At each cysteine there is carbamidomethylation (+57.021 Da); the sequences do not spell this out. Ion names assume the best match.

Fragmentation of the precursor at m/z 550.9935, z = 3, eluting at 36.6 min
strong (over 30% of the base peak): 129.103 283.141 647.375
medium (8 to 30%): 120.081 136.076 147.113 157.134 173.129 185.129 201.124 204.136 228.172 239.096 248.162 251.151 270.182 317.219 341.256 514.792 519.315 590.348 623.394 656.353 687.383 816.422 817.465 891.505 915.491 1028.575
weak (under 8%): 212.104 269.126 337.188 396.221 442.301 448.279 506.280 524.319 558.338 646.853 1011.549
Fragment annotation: 147.113 [y1 +K], 248.162 [y2 +T], 448.279 [y4 +SI], 519.315 [y5 +A], 590.348 [y6 +A], 647.375 [y7 +G], 1028.575 [y11], 514.792 [y11++], 228.172 [b2 +VK], 341.256 [b3 +L], 623.394 [b6 +PGQ], 891.505 [b9 +PNG], 129.103 [y1-H2O], 1011.549 [y11-NH3], 506.280 [y11-NH3++], 646.853 [y14-H2O++], 173.129 [internal SI-CO], 201.124 [internal SI], 212.104 [internal PN], 269.126 [internal PNG], 283.141 [internal PGQ]
Assignment: VKLPGQPNGLGAASITK
Confidence in the match: very high
Competing matches: none close
Modifications: none
Molecular formula: C73H127N21O22
Mass error: +7.4 ppm
Explained intensity: 64%
Cleavages seen: 10 of 16
From protein: F-box/LRR-repeat protein 16 (FBXL16, Q8N461)
Neutral mass: 1649.959 Da
Residues the ladder does not order: V1-K2, P4-Q6, P7-G9, S14-I15

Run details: The sample comes from Homo sapiens. Frag. method: HCD.